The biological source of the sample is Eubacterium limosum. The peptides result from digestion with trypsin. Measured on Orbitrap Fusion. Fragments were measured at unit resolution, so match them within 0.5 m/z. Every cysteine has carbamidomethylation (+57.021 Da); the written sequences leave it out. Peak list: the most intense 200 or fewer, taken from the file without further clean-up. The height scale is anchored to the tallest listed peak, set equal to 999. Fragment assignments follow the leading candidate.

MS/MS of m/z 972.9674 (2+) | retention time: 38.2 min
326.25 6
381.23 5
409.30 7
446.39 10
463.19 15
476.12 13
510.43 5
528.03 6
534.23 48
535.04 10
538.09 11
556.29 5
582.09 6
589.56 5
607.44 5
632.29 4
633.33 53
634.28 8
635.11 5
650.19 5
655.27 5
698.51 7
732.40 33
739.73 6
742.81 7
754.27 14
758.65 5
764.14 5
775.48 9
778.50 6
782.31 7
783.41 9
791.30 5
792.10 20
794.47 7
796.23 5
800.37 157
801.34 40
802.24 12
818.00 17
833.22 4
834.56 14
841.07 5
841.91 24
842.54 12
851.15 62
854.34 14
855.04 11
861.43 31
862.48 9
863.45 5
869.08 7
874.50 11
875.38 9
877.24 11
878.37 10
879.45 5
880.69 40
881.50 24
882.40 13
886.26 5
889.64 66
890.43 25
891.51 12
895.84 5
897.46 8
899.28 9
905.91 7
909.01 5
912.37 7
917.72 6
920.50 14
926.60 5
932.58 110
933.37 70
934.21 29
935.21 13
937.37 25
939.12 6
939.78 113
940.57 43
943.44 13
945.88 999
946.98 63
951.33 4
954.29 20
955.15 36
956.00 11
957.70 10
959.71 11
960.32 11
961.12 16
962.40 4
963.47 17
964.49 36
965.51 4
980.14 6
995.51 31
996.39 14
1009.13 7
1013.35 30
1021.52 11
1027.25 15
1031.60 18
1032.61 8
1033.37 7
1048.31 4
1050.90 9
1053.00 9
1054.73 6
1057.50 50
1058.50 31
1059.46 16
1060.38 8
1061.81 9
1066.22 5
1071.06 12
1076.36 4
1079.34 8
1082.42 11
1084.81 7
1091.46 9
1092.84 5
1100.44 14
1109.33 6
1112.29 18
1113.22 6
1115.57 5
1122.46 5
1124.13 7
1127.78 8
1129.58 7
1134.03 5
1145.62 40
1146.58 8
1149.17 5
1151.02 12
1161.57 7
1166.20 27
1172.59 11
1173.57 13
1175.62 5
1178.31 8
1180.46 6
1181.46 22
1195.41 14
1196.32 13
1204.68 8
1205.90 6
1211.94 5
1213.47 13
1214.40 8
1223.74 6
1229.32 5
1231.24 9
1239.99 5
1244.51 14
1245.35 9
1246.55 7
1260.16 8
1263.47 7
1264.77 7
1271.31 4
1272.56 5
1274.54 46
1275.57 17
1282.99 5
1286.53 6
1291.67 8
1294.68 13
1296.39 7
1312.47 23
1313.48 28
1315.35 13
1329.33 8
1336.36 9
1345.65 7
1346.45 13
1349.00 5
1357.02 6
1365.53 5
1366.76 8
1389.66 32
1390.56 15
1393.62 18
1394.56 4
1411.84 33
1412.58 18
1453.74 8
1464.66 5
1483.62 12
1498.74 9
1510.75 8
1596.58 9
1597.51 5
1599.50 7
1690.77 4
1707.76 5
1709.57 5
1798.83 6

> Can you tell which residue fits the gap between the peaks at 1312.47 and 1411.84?
The spacing of 99.37 matches valine (V), whose residue mass is 99.07.

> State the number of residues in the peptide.
Its length is 18 residues.

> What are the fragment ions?
534.23 → y5
633.33 → y6
732.40 → y7
861.43 → y8
932.58 → y9
1145.62 → y11
1274.54 → y12
1389.66 → y13
851.15 → y16++
800.37 → b7
1013.35 → b9
1312.47 → b12
1411.84 → b13
841.91 → y16-H2O++
995.51 → b9-H2O
535.04 → y5 isotope
634.28 → y6 isotope
801.34 → b7 isotope
862.48 → y8 isotope
1146.58 → y11 isotope
1275.57 → y12 isotope
1390.56 → y13 isotope

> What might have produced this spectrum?
1. EDTPLDENVAEVVANAMK: 99%

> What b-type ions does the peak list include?
b7, b9, b12 and b13.